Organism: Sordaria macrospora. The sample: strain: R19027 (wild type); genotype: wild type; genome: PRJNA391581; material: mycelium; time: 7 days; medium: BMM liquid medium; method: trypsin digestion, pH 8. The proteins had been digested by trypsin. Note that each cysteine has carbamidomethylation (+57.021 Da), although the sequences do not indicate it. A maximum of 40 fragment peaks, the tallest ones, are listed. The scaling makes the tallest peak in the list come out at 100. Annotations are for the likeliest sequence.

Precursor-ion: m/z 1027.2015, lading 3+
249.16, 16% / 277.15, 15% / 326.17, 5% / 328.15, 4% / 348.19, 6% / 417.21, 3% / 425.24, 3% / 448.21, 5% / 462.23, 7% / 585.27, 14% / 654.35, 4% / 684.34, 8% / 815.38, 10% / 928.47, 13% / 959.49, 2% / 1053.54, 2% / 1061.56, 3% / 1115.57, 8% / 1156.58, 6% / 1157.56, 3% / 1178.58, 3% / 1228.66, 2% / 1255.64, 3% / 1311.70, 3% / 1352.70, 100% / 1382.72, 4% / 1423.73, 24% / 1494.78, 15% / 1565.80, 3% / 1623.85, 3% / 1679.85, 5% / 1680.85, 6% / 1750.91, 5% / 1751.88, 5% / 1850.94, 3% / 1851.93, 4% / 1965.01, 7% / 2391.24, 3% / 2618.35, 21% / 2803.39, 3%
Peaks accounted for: 448.21 = y4, 585.27 = y5, 684.34 = y6, 815.38 = y7, 928.47 = y8, 1156.58 = y10, 1255.64 = y11, 1352.70 = y12, 1423.73 = y13, 1494.78 = y14, 1565.80 = y15, 1679.85 = y17, 1851.93 = y19, 1965.01 = y20, 2618.35 = y27, 277.15 = b2, 348.19 = b3, 462.23 = b4, 959.49 = b9, 1115.57 = b11, 1228.66 = b12, 1311.70 = b13-H2O, 1382.72 = b14-H2O, 249.16 = a2, 326.17 = int PVE, 425.24 = int PVEV, 1680.85 = y17 13C
Possible identities:
  YLANPETGLGVLTAGGAAAPVEVLMVHSADR: 0.99
Molecular formula: C135H219N37O43S
Calculated monoisotopic mass: 3078.5808 Da
Precursor mass error: +0.6 ppm
Intensity explained: 88%
Backbone bonds with an ion: 18 of 30
Protein match: Phenol 2-monooxygenase (SMACR_03046, A0A8S8ZU06)
Species: Sordaria macrospora
Precursor neutral mass: 3078.583 Da
Order taken from the database: Y1-L2, P5-L9, G10-V11, T13-A14, E22-V23, S28-R31